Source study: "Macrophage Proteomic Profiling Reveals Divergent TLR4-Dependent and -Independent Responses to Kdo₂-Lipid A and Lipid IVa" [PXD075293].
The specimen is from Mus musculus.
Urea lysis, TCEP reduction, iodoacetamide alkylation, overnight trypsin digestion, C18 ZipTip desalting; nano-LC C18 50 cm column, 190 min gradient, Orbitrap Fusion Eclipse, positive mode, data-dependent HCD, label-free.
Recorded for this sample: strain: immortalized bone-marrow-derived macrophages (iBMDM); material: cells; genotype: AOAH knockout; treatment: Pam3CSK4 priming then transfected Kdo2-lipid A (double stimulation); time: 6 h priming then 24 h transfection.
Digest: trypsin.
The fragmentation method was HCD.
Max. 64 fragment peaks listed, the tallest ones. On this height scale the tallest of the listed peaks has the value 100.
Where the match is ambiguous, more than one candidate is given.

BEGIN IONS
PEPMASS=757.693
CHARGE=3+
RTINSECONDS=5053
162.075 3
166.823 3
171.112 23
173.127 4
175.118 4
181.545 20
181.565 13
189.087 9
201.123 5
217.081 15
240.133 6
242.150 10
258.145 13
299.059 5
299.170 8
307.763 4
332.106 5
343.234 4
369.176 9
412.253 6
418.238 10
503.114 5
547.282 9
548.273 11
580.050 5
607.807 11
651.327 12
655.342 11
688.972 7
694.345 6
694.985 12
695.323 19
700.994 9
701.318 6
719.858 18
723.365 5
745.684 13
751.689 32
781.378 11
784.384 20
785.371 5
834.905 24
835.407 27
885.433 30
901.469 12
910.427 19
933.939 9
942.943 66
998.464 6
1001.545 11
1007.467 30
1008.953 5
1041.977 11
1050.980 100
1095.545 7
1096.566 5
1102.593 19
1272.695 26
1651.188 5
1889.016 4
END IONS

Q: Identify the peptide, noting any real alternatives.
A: GLSEDTTEETLK[Carbamidomethyl]ESFEGSVR (strong)

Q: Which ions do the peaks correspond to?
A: 175.118 y1 | 418.238 y4 | 547.282 y5 | 694.345 y6 | 781.378 y7 | 910.427 y8 | 1095.545 y9 | 548.273 y9²⁺ | 655.342 y11²⁺ | 719.858 y12²⁺ | 784.384 y13²⁺ | 834.905 y14²⁺ | 885.433 y15²⁺ | 942.943 y16²⁺ | 1007.467 y17²⁺ | 1050.980 y18²⁺ | 700.994 y18³⁺ | 171.112 b2 | 258.145 b3 | 933.939 y16-H2O²⁺ | 998.464 y17-H2O²⁺ | 1041.977 y18-H2O²⁺ | 240.133 b3-H2O | 369.176 b4-H2O | 751.689 precursor-H2O³⁺ | 173.127 internal LS-CO | 189.087 internal SE-CO | 201.123 internal LS | 217.081 internal SE | 332.106 internal SED | 835.407 y14²⁺ isotope